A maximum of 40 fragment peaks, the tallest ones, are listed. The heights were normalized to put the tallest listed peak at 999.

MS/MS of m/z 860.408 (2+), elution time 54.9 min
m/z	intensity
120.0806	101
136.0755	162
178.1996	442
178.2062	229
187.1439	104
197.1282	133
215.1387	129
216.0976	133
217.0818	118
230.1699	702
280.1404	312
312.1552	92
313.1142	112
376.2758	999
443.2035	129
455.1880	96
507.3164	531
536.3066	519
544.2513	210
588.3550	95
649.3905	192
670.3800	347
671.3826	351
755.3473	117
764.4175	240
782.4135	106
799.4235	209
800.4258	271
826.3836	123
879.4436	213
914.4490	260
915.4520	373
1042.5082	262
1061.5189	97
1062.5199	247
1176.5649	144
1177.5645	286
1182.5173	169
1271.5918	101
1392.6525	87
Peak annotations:
120.0806: immonium F
136.0755: immonium Y
187.1439: a2
197.1282: b2-H2O
215.1387: b2
230.1699: whole tag
312.1552: b3-H2O
376.2758: y1
507.3164: y2
670.3800: y3
799.4235: y4
914.4490: y5
1061.5189: y6
Likeliest peptide: LTDSQNFDEYMK[+229.1629]
Est. probability: 0.99
Mods: a TMT 6/10/11-plex tag on K12 | Calculated mass: 1718.8024 Da | Bonds covered: 7 of 11 | Source protein: Fatty acid-binding protein, brain (Fabp7, P51880) | Location: 11-22 | Precursor neutral mass: 1718.801 Da | Order taken from the database: L1-T2, D3-N6

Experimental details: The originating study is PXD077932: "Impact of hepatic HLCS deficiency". Taxon: Mus musculus. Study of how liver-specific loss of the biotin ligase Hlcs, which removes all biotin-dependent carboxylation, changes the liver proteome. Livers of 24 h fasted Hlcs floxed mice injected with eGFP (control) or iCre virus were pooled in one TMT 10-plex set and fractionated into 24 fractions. Enzymatic digestion was performed using trypsin. Which instrument and fragmentation? Orbitrap Fusion Lumos and HCD.